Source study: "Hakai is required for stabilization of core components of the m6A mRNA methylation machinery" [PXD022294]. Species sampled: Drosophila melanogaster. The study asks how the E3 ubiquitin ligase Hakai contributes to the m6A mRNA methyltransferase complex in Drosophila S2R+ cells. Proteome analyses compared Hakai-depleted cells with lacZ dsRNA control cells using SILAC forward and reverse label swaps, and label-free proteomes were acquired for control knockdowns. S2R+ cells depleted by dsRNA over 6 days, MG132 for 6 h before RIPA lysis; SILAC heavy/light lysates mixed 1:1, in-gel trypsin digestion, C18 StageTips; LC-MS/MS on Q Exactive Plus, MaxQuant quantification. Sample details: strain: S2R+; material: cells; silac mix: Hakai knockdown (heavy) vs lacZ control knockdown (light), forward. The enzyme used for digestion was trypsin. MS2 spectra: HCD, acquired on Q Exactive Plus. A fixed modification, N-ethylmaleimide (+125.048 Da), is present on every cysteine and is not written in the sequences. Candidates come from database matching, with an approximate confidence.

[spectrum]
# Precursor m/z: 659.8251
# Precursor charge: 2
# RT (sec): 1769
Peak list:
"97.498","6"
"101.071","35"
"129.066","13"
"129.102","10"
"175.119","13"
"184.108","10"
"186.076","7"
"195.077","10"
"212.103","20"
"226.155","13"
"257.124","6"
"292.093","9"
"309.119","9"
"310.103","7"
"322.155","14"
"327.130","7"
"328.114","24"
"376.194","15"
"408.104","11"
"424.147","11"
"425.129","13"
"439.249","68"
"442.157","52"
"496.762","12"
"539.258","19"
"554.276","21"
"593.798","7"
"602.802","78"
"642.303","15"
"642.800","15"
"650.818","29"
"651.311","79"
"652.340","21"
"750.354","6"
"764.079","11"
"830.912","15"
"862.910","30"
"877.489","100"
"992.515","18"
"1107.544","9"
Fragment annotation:
175.119 y1
184.108 a2
195.077 b2-NH3
212.103 b2
226.155 internal PK
309.119 b3-H2O
310.103 b3-NH3
327.130 b3
328.114 internal PDD
376.194 y3
424.147 b4-H2O
425.129 b4-NH3
439.249 y7^2
442.157 b4
496.762 y8^2
539.258 y4
554.276 y9^2
593.798 y10-H2O^2
602.802 y10^2
650.818 parent-H2O^2
651.311 parent-NH3^2
652.340 y5
877.489 y7
992.515 y8
1107.544 y9
Top candidate: NPDDPKLYSNR, 99%
Precursor mass error: +3.3 ppm | Intensity explained: 77% | Bond coverage: 8 of 10 | From protein: Stress-induced-phosphoprotein 1 (Stip1, Q9VPN5) | Position in protein: 340-350 | Organism: Drosophila melanogaster